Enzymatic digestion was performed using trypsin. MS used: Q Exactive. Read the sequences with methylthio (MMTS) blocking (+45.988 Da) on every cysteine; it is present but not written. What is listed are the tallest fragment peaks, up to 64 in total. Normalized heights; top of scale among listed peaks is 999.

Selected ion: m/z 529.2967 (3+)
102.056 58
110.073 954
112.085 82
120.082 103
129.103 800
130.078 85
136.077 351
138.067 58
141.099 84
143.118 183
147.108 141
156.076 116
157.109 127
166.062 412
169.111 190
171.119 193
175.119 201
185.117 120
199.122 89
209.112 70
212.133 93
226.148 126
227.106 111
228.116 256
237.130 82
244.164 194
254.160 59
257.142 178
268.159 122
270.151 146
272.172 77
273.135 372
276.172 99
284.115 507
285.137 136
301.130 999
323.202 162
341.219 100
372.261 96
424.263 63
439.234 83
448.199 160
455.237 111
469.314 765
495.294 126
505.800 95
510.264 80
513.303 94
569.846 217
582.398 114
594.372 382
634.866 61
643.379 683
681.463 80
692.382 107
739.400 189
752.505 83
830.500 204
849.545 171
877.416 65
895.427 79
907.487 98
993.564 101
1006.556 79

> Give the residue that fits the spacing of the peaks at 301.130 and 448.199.
Gap: 147.069 | Match: phenylalanine (F) | Residue mass: 147.068

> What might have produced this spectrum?
YHFKYPRPPKPR [99%]

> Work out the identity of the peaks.
175.119 = y1 | 272.172 = y2 | 594.372 = y5 | 424.263 = y7^2 | 505.800 = y8^2 | 569.846 = y9^2 | 643.379 = y10^2 | 301.130 = b2 | 448.199 = b3 | 157.109 = y1-H2O | 254.160 = y2-H2O | 830.500 = y7-NH3 | 993.564 = y8-NH3 | 634.866 = y10-NH3^2 | 273.135 = a2 | 439.234 = internal-FKY | 110.073 = Imm-H | 112.085 = Imm-R-NH3 | 120.082 = Imm-F | 136.077 = Imm-Y
Probable second peptide in the scan: KTPVSPEPAVIPPKK (3+, m/z 529.99): 372.261 = y3 | 469.314 = y4 | 513.303 = b5 | 582.398 = y5 | 681.463 = y6 | 739.400 = b7 | 752.505 = y7 | 907.487 = b9 | 1006.556 = b10